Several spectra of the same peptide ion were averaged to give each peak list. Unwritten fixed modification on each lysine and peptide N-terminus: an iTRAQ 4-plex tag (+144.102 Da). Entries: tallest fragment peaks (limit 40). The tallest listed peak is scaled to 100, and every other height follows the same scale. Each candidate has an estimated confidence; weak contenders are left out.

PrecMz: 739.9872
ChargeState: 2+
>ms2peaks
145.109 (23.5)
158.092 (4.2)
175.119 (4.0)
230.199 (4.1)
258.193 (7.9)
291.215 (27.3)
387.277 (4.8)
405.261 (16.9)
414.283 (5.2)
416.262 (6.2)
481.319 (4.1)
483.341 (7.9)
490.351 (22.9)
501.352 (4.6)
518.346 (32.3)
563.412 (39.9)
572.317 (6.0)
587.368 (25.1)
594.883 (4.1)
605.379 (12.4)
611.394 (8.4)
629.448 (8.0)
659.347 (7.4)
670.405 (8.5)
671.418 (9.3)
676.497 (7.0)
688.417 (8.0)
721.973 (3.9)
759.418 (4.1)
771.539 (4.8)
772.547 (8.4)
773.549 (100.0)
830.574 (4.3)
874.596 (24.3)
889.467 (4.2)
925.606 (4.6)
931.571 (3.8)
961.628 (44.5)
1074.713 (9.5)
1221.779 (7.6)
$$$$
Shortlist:
1) IFISTPLKK 99%
Modified residues: only the fixed ones; Formula: C63[13C]9H123N14[15N]3O15; Explained intensity: 81%; Backbone bonds with an ion: 8 of 8
Peaks accounted for: 145.109 [intact tag], 230.199 [a1], 258.193 [b1], 291.215 [y1], 387.277 [y4^2], 405.261 [b2], 481.319 [y6^2], 483.341 [internal-PLK], 490.351 [a3], 518.346 [b3], 563.412 [y2], 587.368 [b4-18], 594.883 [b8^2], 605.379 [b4], 611.394 [y8^2], 676.497 [y3], 688.417 [b5-18], 773.549 [y4], 874.596 [y5], 961.628 [y6], 1074.713 [y7], 1221.779 [y8]

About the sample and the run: The sample comes from Plasmodium falciparum. Fragmented by HCD.